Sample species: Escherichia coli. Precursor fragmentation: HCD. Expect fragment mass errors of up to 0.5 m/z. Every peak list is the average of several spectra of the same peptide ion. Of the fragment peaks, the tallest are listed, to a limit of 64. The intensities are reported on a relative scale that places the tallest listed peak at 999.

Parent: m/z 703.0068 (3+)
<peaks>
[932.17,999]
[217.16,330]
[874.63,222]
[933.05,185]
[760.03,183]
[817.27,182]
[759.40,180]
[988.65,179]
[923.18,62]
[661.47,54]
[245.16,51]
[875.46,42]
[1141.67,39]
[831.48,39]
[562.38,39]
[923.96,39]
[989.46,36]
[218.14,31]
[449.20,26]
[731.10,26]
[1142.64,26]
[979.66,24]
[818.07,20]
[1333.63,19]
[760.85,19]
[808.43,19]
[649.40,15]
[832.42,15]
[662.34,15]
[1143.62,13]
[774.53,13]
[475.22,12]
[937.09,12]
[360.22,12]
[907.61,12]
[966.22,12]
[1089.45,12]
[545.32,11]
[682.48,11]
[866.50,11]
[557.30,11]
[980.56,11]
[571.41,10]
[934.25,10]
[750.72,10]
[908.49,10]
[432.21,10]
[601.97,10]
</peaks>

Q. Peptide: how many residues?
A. The peptide has 18 residues.

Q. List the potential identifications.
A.
  MIDDDGYRPNVGIVIC[Carbamidomethyl]NR (99%)

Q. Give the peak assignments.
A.
ion	m/z
y16(2+)	932.17
a2	217.16
y15(2+)	874.63
y14(2+)	817.27
y13(2+)	759.40
y17(2+)	988.65
y16-18(2+)	923.18
y5	661.47
b2	245.16
y10	1141.67
y7	831.48
y3	449.20
y12(2+)	731.10
y10 isotope	1142.64
y17-18(2+)	979.66
b12	1333.63
y7 isotope	832.42
y5 isotope	662.34
b3	360.22

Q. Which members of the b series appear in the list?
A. b2, b3 and b12.

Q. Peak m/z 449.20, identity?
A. m/z 449.20 is y3: the last 3 residues (CNR), charge 1+.

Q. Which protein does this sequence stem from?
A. RNA pyrophosphohydrolase (rppH, P0A776), residues 1 to 18.

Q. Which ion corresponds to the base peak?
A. Peak at m/z 932.17, assigned y16(2+): the last 16 residues (DDDGYRPNVGIVICNR), charge 2+.